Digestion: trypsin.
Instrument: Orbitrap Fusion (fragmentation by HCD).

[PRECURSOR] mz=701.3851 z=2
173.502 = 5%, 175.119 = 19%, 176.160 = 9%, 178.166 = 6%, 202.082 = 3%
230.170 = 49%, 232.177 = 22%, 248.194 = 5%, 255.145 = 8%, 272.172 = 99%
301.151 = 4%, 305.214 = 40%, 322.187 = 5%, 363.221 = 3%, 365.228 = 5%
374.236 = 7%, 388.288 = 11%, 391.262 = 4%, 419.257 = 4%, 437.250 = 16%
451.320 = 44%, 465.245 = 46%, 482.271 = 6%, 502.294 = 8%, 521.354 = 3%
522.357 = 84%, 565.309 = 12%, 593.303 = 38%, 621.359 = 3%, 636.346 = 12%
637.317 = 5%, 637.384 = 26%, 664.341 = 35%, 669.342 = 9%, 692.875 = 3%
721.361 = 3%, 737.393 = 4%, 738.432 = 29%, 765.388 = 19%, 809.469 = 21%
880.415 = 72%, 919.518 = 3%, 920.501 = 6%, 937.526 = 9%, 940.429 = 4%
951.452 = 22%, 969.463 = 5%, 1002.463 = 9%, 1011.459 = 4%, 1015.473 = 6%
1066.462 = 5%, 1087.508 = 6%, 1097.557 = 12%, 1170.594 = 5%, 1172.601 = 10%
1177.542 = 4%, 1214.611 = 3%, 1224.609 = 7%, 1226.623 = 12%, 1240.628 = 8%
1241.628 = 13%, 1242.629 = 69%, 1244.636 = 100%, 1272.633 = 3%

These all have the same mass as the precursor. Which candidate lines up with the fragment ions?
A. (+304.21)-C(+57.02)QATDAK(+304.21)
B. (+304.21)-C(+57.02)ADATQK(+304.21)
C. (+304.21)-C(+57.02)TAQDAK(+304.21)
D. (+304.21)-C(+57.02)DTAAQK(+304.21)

A
Matched b and y ions per candidate: 12 for A, 4 for B, 8 for C and 4 for D.

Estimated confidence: high, 99%
What each peak is: 451.320: y1, 522.357: y2, 637.384: y3, 738.432: y4, 809.469: y5, 937.526: y6, 465.245: b1, 593.303: b2, 664.341: b3, 765.388: b4, 880.415: b5, 951.452: b6, 919.518: y6-H2O, 920.501: y6-NH3, 437.250: a1, 565.309: a2, 636.346: a3, 737.393: a4, 692.875: p-NH3(2+), 301.151: int. QAT, 305.214: cleaved tag